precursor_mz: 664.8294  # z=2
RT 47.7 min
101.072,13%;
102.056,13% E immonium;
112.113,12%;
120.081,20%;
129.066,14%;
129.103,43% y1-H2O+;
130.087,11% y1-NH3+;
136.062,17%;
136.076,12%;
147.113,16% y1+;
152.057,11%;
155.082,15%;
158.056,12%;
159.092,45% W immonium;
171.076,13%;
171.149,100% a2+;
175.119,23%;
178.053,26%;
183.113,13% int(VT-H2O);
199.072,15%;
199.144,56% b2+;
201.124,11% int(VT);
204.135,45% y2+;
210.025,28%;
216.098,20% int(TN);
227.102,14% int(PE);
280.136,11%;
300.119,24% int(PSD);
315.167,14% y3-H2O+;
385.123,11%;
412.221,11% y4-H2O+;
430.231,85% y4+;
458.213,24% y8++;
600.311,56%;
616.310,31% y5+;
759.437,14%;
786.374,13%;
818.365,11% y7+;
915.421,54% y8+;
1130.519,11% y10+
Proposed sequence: VVTNPSDWPEGK
Posterior probability: 99%
PTMs: none | Calculated monoisotopic mass: 1327.6408 Da | Matched intensity: 66% | Backbone bonds with an ion: 7 of 11 | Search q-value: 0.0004 | Protein: Elongation factor 4 (lepA, I7G5I5) | Taxon: Mycolicibacterium smegmatis | Observed mass: 1327.644 Da

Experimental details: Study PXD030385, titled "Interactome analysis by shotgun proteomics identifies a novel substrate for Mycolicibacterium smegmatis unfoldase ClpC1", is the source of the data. Sample species: Mycolicibacterium smegmatis MC2 155. Conditions of this sample: strain: MC2155; treatment: anti-FLAG co-immunoprecipitation. The proteins underwent trypsin digestion. What were the spectra measured on? Q Exactive.